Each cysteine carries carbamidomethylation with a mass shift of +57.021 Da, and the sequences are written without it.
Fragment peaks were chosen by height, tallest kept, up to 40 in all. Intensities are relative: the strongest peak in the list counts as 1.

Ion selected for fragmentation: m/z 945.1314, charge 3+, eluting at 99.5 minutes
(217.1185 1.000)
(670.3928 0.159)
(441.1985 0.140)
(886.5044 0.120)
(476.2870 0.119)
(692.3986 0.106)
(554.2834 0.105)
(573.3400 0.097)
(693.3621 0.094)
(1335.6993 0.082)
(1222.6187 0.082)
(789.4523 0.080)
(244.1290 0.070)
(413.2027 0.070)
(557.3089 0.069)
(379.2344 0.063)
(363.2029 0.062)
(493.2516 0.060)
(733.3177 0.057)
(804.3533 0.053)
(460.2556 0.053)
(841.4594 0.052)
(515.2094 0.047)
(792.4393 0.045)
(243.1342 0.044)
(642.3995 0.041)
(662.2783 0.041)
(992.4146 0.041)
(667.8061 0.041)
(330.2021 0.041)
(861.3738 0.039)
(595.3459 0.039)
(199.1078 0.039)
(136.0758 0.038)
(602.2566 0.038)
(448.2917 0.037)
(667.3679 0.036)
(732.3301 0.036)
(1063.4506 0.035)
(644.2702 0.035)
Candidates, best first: {"EDAAQFAAGMASALEALEGGGPPPPPALPT": 0.90}
PTMs: none | Chemical formula: C125H193N31O42S | Error: +2.9 ppm | Explained intensity: 65% | Backbone bonds with an ion: 13 of 29 | Protein match: Vasodilator-stimulated phosphoprotein (VASP, P50552) | Position in protein: 97-126 | Taxon: Homo sapiens | Stretches of unproven order: E1-Q5, S12-G21, P25-A27, P29-T30
Ion assignments:
(217.1185 1.000) <y2+>
(670.3928 0.159) <unknown>
(441.1985 0.140) <unknown>
(886.5044 0.120) <y9+>
(476.2870 0.119) <internal PPPAL>
(692.3986 0.106) <y7+>
(554.2834 0.105) <unknown>
(573.3400 0.097) <internal PPPPAL>
(693.3621 0.094) <unknown>
(1335.6993 0.082) <unknown>
(1222.6187 0.082) <unknown>
(789.4523 0.080) <y8+>
(244.1290 0.070) <unknown>
(413.2027 0.070) <unknown>
(557.3089 0.069) <internal PPPPPA>
(379.2344 0.063) <internal PPAL>
(363.2029 0.062) <internal PPPA>
(493.2516 0.060) <unknown>
(733.3177 0.057) <b7+>
(804.3533 0.053) <b8+>
(460.2556 0.053) <internal PPPPA>
(841.4594 0.052) <unknown>
(515.2094 0.047) <b5+>
(792.4393 0.045) <unknown>
(243.1342 0.044) <internal LE>
(642.3995 0.041) <unknown>
(662.2783 0.041) <b6+>
(992.4146 0.041) <b10+>
(667.8061 0.041) <unknown>
(330.2021 0.041) <y3+>
(861.3738 0.039) <b9+>
(595.3459 0.039) <y6+>
(199.1078 0.039) <y2-H2O+>
(136.0758 0.038) <unknown>
(602.2566 0.038) <unknown>
(448.2917 0.037) <unknown>
(667.3679 0.036) <unknown>
(732.3301 0.036) <unknown>
(1063.4506 0.035) <b11+>
(644.2702 0.035) <b6-H2O+>

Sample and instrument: The material is from Homo sapiens. Sample details: material: saliva; clinical group: healthy; fraction: 1. Frag. method: HCD.